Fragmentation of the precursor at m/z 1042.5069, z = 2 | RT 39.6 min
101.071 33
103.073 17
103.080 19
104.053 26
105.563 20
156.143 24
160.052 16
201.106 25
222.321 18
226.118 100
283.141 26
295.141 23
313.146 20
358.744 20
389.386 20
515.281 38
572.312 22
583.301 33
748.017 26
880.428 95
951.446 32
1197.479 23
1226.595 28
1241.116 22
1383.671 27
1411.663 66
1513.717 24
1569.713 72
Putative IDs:
1) MPPRTPAEASSTGQTGPQSAL | 90%
Chemical formula: C86H142N26O32S
Precursor error: -0.6 ppm
Explained intensity: 64%
Protein match: Small ribosomal subunit protein mS40 (MRPS18B, Q9Y676)
Species: Homo sapiens
Measured neutral mass: 2082.999 Da
Order taken from the database: M1-T5, P6-E8, A9-T12, G13-Q14, P17-L21
Peak assignments: {"y5": 515.281, "y6": 572.312, "b5": 583.301, "b8": 880.428, "b12": 1226.595, "b14": 1411.663, "b16": 1569.713, "a2": 201.106, "a14": 1383.671, "internal-PQ": 226.118, "internal-GPQ": 283.141, "immonium Q": 101.071, "immonium M": 104.053}

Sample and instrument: The sample was sourced from Homo sapiens. Sample details: run type: fraction series; material: kidney cortex biopsy, pooled; fraction: gel slice 17. Enzymatic digestion was performed using trypsin. Spectra were acquired on Q Exactive HF.